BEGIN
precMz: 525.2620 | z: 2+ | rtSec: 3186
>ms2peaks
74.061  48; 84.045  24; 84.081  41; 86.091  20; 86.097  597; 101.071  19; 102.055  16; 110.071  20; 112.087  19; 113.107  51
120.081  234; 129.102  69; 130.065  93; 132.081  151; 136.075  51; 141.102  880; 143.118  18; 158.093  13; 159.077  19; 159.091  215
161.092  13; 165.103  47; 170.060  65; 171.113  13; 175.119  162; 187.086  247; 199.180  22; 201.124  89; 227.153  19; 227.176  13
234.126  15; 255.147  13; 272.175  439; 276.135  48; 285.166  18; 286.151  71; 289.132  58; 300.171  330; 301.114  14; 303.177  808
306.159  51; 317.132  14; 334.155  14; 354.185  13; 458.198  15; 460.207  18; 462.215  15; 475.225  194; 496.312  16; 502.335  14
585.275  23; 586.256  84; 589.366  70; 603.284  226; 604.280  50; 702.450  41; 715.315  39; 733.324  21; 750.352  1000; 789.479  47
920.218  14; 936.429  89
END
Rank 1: LWFQGDQR - high
PTMs: none
Chemical formula: C48H68N14O13
Precursor error: +0.4 ppm
Bond coverage: 6 of 7
Observed mass: 1048.509 Da
Order taken from the database: G5-D6
Explained peaks: imm(Q-NH3) at 84.05 | imm(L/I) at 86.10 | imm(Q) at 101.07 | imm(R-NH3) at 112.09 | imm(F) at 120.08 | y1-NH3 at 158.09 | imm(W) at 159.09 | y1 at 175.12 | a2 at 272.18 | int(FQ) at 276.14 | y2-H2O at 285.17 | y2-NH3 at 286.15 | b2 at 300.17 | int(QGD) at 301.11 | y2 at 303.18 | int(WF-CO) at 306.16 | int(WF) at 334.16 | y4-NH3 at 458.20 | y7-NH3++ at 460.21 | int(WFQ) at 462.22 | y4 at 475.23 | y5-H2O at 585.28 | y5-NH3 at 586.26 | y5 at 603.28 | y6-NH3 at 733.32 | y6 at 750.35 | y7 at 936.43

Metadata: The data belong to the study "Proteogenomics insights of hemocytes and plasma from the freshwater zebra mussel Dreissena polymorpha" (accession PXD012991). The sample comes from Dreissena polymorpha. The sample was digested using trypsin. Run on Q Exactive.